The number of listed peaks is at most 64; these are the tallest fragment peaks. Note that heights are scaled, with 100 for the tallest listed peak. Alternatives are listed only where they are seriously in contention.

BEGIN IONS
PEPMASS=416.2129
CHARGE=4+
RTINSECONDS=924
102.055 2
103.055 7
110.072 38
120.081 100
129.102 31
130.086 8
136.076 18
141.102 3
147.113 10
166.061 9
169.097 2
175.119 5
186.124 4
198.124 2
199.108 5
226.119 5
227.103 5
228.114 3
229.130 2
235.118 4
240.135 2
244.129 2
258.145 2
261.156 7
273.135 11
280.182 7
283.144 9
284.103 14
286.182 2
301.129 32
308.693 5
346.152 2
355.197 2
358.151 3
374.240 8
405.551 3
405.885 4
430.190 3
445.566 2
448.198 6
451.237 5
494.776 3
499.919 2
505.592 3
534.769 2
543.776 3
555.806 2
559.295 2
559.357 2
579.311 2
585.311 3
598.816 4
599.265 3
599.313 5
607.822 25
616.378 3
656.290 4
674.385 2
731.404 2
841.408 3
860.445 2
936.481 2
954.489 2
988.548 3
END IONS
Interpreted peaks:
  147.11 y1+
  261.16 y2+
  374.24 y3+
  559.36 y4+
  280.18 y4++
  616.38 y5+
  308.69 y5++
  731.40 y6+
  860.45 y7+
  988.55 y8+
  494.78 y8++
  559.30 y9++
  607.82 y10++
  405.55 y10+++
  451.24 y11+++
  505.59 y12+++
  448.20 b3+
  129.10 y1-H2O+
  130.09 y1-NH3+
  244.13 y2-NH3+
  598.82 y10-H2O++
  599.31 y10-NH3++
  430.19 b3-H2O+
  283.14 a2+
  199.11 int(PE-CO)
  227.10 int(PE)
  235.12 int(HP)
  240.14 int(EK-H2O)
  258.15 int(EK)
  273.14 int(YH-CO)
  301.13 int(YH)
  355.20 int(PEK)
  599.27 int(PEKED)
  656.29 int(PEKEDG)
  102.06 imm. E
  110.07 imm. H
  120.08 imm. F
  136.08 imm. Y
  405.89 y10+++ 13C
Interpretation: FYHPEKEDGK(+57.02)LNK (90%)
Error: +0.9 ppm
Bond coverage: 12 of 12
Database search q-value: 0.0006
From protein: Complement C3 (C3, P01024)
Location: 1492-1504
Residues whose order the peaks leave open: none

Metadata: Species listed for the study: Homo sapiens and Mycobacterium tuberculosis H37Rv. Experimental condition: material: exhaled breath condensate; extract: total protein, trypsin digest. Digestion protease: trypsin. Note that the instrument was Q Exactive HF-X.